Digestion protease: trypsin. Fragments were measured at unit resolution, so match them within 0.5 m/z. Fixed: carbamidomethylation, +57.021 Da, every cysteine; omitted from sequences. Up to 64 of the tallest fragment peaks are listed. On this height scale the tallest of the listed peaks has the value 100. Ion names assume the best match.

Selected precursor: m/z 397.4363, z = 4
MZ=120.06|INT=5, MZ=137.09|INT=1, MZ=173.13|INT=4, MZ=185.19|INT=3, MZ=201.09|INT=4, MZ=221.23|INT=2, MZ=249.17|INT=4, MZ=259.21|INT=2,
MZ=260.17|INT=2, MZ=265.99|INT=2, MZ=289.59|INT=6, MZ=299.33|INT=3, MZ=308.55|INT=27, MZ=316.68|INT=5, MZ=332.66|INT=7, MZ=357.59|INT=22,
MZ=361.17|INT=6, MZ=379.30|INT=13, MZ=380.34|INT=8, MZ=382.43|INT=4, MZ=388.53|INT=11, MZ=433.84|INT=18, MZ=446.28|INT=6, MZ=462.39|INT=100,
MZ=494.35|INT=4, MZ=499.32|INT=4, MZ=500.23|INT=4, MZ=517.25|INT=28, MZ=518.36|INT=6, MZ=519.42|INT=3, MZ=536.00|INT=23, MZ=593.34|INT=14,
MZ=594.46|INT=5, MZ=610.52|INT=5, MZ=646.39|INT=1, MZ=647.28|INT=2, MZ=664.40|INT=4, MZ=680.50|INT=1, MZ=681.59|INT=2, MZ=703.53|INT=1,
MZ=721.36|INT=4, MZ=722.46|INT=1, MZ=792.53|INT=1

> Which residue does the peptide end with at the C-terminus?
K, that is, lysine.

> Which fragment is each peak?
462.39 -> y7++, 536.00 -> y8++ +F, 593.34 -> y9++ +D, 517.25 -> b5, 332.66 -> b6++ +F, 499.32 -> b5-H2O, 120.06 -> imm(F)

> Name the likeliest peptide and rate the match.
1. DATNDFEYLEELK (high, 99%)

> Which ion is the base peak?
m/z 462.39 is identified as y7++, representing the last 7 residues (EYLEELK), charge 2+.